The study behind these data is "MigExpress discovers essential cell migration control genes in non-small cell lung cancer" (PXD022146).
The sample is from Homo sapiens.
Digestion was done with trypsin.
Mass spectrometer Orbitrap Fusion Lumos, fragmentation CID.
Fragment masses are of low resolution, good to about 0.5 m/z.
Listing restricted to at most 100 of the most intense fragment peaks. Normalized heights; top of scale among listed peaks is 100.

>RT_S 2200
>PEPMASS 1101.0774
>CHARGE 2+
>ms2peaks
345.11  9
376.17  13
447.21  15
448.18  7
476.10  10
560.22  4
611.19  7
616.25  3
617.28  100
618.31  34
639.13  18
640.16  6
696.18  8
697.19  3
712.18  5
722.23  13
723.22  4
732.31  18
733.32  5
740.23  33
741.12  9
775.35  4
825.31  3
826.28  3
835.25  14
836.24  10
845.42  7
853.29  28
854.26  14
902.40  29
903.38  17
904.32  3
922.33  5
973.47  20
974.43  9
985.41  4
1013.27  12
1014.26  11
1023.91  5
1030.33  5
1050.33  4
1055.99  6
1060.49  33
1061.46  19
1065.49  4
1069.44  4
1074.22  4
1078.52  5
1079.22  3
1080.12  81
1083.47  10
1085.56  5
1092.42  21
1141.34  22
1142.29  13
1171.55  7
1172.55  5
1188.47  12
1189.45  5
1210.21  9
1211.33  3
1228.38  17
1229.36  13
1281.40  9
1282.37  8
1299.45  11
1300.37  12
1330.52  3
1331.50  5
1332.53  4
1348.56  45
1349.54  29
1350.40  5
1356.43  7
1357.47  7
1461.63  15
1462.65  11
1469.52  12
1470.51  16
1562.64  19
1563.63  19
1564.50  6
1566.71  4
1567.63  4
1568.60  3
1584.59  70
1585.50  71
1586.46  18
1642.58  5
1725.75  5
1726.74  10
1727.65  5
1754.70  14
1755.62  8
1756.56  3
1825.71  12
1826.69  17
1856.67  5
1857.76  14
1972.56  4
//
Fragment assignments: 345.11 (b_1), 376.17 (y_1), 447.21 (y_2), 476.10 (b_2), 560.22 (y_3), 611.19 (a_3), 617.28 (y_4), 618.31 (y_4 isotope), 639.13 (b_3), 640.16 (b_3 isotope), 712.18 (a_4), 722.23 (b_4-H2O), 732.31 (y_5), 733.32 (y_5 isotope), 740.23 (b_4), 741.12 (b_4 isotope), 825.31 (a_5), 835.25 (b_5-H2O), 845.42 (y_6), 853.29 (b_5), 854.26 (b_5 isotope), 902.40 (y_7), 903.38 (y_7 isotope), 973.47 (y_8), 974.43 (y_8 isotope), 985.41 (a_6), 1013.27 (b_6), 1060.49 (y_9), 1061.46 (y_9 isotope), 1141.34 (b_7), 1142.29 (b_7 isotope), 1171.55 (y_10-NH3), 1172.55 (y_10-NH3 isotope), 1188.47 (y_10), 1189.45 (y_10 isotope), 1228.38 (b_8), 1229.36 (b_8 isotope), 1281.40 (b_9-H2O), 1282.37 (b_9-H2O isotope), 1299.45 (b_9), 1330.52 (y_11-H2O), 1331.50 (y_11-NH3), 1332.53 (y_11-NH3 isotope), 1348.56 (y_11), 1349.54 (y_11 isotope), 1356.43 (b_10), 1461.63 (y_12), 1462.65 (y_12 isotope), 1469.52 (b_11), 1562.64 (y_13), 1563.63 (y_13 isotope), 1566.71 (b_12-H2O), 1584.59 (b_12), 1585.50 (b_12 isotope), 1725.75 (y_14), 1726.74 (a_14), 1754.70 (b_14), 1755.62 (b_14 isotope), 1825.71 (b_15), 1826.69 (b_15 isotope), 1856.67 (y_15)
Leading candidate: (+229.16)-DMYTIC(+57.02)QSAGLDGLAK(+229.16) (0.99)
PTMs: a TMT 6/10/11-plex tag on the N-terminus, carbamidomethylation on C6 and a TMT 6/10/11-plex tag on K16
Monoisotopic mass: 2200.1274 Da
Precursor mass error: +5.8 ppm
Bonds covered: 15 of 15
Measured neutral mass: 2200.140 Da
Stretches of unproven order: none